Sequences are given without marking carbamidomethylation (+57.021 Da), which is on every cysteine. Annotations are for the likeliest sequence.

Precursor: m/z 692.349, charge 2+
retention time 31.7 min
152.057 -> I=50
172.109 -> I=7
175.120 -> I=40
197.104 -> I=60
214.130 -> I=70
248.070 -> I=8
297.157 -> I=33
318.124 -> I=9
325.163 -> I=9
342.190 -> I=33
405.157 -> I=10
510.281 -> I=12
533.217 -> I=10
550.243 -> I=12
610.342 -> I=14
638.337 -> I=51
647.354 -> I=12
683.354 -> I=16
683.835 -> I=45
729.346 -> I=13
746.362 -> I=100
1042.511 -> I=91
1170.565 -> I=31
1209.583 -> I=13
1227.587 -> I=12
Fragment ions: y(1) = 175.12, b(2)-NH3 = 197.10, b(2) = 214.13, int. SC = 248.07, int. QPA = 297.16, y(2)-NH3 = 318.12, y(6) 2+ = 325.16, b(3) = 342.19, y(3)-NH3 = 405.16, b(5) = 510.28, y(5)-NH3 = 533.22, y(5) = 550.24, a(6) = 610.34, b(6) = 638.34, precursor-H2O 2+ = 683.35, precursor-NH3 2+ = 683.84, y(7) = 746.36, y(10) = 1042.51, y(11) = 1170.57, b(12) = 1209.58
Matches:
* GRQPAQPVGASCR: secure
Mods: only the fixed ones
Chemical formula: C55H94N22O18S
Monoisotopic mass: 1382.6837 Da
Matched intensity: 88%
Taxon: Ruegeria pomeroyi
Neutral mass: 1382.683 Da

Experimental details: The study covers Alteromonas macleodii and Ruegeria pomeroyi DSS-3. Experimental condition: strain: DSS-3; material: cells; medium: acetate. Digestion was done with trypsin. The instrument was Orbitrap Fusion.